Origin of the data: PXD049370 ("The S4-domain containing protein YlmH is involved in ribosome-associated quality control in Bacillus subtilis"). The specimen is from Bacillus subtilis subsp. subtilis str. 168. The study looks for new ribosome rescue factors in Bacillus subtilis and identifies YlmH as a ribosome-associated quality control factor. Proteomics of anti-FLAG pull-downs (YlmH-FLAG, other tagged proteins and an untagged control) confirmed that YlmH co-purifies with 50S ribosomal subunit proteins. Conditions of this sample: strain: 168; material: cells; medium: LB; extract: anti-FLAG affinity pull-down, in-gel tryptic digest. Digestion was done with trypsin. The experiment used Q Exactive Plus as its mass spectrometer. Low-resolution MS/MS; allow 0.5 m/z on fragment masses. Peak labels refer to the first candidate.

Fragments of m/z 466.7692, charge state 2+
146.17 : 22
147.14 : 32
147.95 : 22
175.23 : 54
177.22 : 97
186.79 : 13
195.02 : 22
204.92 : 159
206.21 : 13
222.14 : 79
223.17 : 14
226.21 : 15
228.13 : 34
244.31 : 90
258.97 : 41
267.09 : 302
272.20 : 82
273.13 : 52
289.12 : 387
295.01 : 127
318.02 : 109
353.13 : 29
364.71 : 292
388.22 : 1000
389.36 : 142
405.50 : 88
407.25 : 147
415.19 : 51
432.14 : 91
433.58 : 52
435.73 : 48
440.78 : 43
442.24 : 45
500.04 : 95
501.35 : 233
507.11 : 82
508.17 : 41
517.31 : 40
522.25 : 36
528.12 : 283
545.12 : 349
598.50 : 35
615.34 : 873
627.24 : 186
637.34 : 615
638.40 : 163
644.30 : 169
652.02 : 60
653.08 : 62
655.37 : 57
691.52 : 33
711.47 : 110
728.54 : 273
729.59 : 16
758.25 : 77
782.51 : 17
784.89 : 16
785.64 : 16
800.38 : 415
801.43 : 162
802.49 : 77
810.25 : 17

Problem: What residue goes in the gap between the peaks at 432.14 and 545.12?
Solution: The observed gap, 112.98, agrees with the residue mass of leucine or isoleucine (L/I), 113.08.

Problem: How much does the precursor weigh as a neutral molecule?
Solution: By the relation M = (m/z − 1.00728) × 2, M is 931.524 Da.

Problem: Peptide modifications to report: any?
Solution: None to report.

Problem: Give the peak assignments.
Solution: 175.23 = y1 +R, 289.12 = y2 +N, 388.22 = y3 +V, 501.35 = y4 +L, 615.34 = y5 +N, 728.54 = y6 +I, 364.71 = y6(2+), 204.92 = b2 +GF, 318.02 = b3 +I, 432.14 = b4 +N, 545.12 = b5 +L, 644.30 = b6 +V, 758.25 = b7 +N, 272.20 = y2-NH3, 415.19 = b4-NH3, 528.12 = b5-NH3, 627.24 = b6-NH3, 177.22 = a2, 517.31 = a5, 389.36 = y3 isotope, 729.59 = y6 isotope

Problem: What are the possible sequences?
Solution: GFINLVNR, confident

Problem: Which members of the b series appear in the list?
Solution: b2, b3, b4, b5, b6 and b7.

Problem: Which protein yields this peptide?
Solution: Alkaline phosphatase synthesis sensor protein PhoR (phoR, P23545), residues 254 to 261.